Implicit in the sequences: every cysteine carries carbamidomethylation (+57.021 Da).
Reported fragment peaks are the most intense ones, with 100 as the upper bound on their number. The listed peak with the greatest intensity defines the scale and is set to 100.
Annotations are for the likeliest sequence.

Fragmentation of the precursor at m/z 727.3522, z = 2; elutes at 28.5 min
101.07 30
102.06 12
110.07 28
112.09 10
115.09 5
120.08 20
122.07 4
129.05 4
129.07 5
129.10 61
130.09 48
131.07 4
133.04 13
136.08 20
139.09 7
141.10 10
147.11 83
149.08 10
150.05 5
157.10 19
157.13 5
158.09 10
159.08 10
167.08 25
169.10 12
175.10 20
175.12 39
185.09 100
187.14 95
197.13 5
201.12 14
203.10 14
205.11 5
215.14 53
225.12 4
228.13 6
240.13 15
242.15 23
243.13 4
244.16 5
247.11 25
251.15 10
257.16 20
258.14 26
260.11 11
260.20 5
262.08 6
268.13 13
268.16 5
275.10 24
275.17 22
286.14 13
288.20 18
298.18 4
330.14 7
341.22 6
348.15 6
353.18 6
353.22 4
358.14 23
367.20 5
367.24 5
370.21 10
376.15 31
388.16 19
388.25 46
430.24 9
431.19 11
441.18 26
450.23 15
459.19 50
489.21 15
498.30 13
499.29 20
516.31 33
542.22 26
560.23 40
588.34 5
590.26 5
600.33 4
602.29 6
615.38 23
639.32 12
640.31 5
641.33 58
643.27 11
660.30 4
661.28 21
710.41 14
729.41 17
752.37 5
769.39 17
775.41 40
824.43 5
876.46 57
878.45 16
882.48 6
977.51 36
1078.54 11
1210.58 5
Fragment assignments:
101.07	immonium Q
129.10	y1-H2O
130.09	y1-NH3
133.04	immonium C(cam)
136.08	immonium Y
147.11	y1
247.11	a2
257.16	y2-H2O
258.14	y2-NH3
275.10	b2
275.17	y2
341.22	int. VQL
348.15	a3
358.14	b3-H2O
370.21	int. QLQ
376.15	b3
388.16	int. CVQ
388.25	y3
459.19	b4-H2O
489.21	int. TCVQ
498.30	y4-H2O
499.29	y4-NH3
516.31	y4
560.23	b5-H2O
615.38	y5
661.28	b6-H2O
775.41	y6
876.46	y7
977.51	y8
Suggested sequence: [Gln->pyro-Glu]-QYTTTTCVQLQK
How sure: 0.99
Modified residues: cyclisation to pyroglutamate on the N-terminus | Formula: C62H100N16O22S | Mass error: -1.4 ppm | Matched intensity: 46% | Source protein: Huntingtin (HTT, P42858) | Protein positions: 1435-1446 | Taxon: Homo sapiens

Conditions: Source species: Homo sapiens. The sample: run type: fraction series; strain: MHCC97H; material: cells; health: hepatocellular carcinoma; method: Q Exactive, data-dependent LC-MS/MS. Method used for fragmentation: HCD.